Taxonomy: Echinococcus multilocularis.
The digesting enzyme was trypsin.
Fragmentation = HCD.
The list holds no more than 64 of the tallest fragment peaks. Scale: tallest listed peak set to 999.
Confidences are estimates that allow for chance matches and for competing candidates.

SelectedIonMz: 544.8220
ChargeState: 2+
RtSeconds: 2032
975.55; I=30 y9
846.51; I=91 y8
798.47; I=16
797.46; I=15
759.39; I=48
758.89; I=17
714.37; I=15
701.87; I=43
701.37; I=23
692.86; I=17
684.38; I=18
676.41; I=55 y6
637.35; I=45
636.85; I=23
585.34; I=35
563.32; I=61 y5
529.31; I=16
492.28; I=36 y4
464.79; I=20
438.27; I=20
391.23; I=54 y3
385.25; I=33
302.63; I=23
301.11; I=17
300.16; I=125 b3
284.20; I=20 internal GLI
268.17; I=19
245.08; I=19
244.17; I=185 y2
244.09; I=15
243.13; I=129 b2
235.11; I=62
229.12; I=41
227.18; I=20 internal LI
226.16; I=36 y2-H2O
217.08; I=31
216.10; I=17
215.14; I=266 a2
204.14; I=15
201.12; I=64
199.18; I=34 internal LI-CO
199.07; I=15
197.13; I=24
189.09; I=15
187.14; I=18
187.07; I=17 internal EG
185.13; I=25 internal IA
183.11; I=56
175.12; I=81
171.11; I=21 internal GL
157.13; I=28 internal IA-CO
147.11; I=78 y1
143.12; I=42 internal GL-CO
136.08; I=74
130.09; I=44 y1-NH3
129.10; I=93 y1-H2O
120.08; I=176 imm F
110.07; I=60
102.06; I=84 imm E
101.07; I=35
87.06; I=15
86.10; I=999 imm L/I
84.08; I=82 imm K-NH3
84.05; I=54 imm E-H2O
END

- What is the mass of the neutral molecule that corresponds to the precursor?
  1087.629 Da = 2 × (m/z − 1.00728).

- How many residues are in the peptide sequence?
  10 residues.

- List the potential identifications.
  1. IEGLIATFPK (confident)

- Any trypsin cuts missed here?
  None were missed.

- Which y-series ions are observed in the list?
  y1, y2, y3, y4, y5, y6, y8 and y9.

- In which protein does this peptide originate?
  Coatomer subunit delta (EmuJ_000345100, A0A068XZU5), residues 55 to 64.